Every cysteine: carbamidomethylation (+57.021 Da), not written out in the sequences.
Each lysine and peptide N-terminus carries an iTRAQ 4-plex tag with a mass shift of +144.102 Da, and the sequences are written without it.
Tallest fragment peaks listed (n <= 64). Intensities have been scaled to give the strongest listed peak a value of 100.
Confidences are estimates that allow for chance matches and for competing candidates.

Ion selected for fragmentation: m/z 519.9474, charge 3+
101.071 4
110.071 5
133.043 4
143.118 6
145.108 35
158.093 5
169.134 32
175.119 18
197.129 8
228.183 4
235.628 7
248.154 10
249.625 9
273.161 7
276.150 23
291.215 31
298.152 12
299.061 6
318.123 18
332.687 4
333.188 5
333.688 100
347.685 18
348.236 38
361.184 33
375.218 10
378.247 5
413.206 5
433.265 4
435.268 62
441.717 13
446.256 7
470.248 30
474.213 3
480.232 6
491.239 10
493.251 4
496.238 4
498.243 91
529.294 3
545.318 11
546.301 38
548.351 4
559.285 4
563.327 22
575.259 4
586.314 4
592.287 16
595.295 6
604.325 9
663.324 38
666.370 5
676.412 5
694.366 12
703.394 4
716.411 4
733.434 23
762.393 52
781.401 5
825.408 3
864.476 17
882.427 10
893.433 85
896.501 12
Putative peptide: TDHPVMGIQSGK
Assignment confidence: confident
PTMs: only the fixed ones; Elemental formula: C61[13C]6H112N18[15N]2O20S; Explained intensity: 55%; Cleavages seen: 10 of 11; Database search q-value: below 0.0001; Protein: Enkurin (Enkur, Q6SP97); Protein positions: 92-103; Organism: Mus musculus; Order not fixed by the main ion series: T1-D2
Annotated peaks:
291.215	y1
348.236	y2
435.268	y3
563.327	y4
676.412	y5
733.434	y6
864.476	y7
361.184	b2
498.243	b3
249.625	b3++
595.295	b4
298.152	b4++
694.366	b5
347.685	b5++
825.408	b6
413.206	b6++
882.427	b7
441.717	b7++
545.318	y4-H2O
546.301	y4-NH3
273.161	y4-H2O++
716.411	y6-NH3
480.232	b3-H2O
333.188	a2
470.248	a3
666.370	a5
169.134	PV-CO internal
197.129	PV internal
101.071	imm(Q)
110.071	imm(H)
145.108	tag ion

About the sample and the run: The sample analysed here came from Mus musculus. Sample conditions: material: sperm; itraq mix: Cmtm4 knockout and wild type. enzyme=trypsin. The measurements were made on Q Exactive.